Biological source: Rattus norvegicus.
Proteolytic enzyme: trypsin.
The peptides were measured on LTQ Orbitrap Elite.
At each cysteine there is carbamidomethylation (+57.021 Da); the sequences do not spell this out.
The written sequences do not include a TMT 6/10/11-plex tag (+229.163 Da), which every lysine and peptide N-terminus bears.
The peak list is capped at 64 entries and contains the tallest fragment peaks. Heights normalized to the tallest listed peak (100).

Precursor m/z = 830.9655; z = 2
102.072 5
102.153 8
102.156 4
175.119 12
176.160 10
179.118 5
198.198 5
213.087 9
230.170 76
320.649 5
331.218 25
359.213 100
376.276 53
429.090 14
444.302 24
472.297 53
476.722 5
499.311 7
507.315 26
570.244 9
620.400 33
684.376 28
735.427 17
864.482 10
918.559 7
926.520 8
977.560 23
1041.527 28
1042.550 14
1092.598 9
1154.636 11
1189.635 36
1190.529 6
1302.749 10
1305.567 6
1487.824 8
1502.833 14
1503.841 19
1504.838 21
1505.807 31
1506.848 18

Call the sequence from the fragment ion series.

Precursor: m/z 830.9655; charge: 2+; neutral mass: 1659.916 Da.

y series, read from the C-terminus, starting from water plus a proton (19.018):
y1 376.276: +357.258 = K(+229.16)
y2 507.315: +131.039 = M
y3 620.400: +113.085 = L/I
y4 735.427: +115.027 = D
y6 977.560: +242.133 = a gap that may be E + L/I (this step gives no order)
y8 1189.635: +212.075 = a gap that may be D + P (this step gives no order)
Going from the last y ion to the whole peptide (MH+): 471.29 = a gap that may be E + L/I, after taking off the terminal +229.16 (this step gives no order)

Reading from the N-terminal end, the b series starts at a proton (1.007):
b1 359.213: +358.206 = E with the terminal +229.16
b2 472.297: +113.084 = L/I
b4 684.376: +212.079 = a gap that may be D + P (this step gives no order)
b ion 1041.527: +357.151 = a stretch of undetermined residues
What is left from the last b ion to MH+ less water: 601.39 = a stretch of undetermined residues

Together the steps give EL[212.079][242.133]DLMK, with each open stretch written as its mass. L = Leu or Ile.

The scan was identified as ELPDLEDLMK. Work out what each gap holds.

- PD: calculated 212.080, observed 212.079
- LE: calculated 242.127, observed 242.133
The whole peptide comes to 1659.916 Da, against 1659.916 measured.

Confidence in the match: 99%
Explained peaks: {"359.213": "b1", "230.170": "whole tag", "472.297": "b2", "376.276": "y1", "1189.635": "y8", "620.400": "y3", "1041.527": "b7", "684.376": "b4", "507.315": "y2", "331.218": "a1", "444.302": "a2", "977.560": "y6", "735.427": "y4", "570.244": "int. PDLED", "213.087": "int. PD"}